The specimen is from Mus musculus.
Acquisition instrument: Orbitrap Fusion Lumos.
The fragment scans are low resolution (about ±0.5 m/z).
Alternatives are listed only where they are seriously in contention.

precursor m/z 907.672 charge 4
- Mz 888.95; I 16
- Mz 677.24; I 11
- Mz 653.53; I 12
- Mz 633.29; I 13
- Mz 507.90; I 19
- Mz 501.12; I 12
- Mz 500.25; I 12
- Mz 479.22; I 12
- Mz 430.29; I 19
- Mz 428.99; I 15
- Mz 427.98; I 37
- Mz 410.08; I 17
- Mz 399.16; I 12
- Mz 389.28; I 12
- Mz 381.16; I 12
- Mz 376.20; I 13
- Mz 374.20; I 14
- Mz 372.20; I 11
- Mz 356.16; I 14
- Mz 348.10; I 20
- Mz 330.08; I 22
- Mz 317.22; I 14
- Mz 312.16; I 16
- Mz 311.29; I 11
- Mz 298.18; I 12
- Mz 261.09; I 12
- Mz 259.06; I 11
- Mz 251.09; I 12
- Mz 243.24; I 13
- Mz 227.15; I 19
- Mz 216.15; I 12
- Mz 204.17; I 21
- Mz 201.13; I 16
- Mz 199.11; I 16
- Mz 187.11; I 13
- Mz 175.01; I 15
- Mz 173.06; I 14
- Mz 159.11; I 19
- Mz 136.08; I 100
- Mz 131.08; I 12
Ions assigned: none
Candidates: no confident match
Neutral mass: 3626.659 Da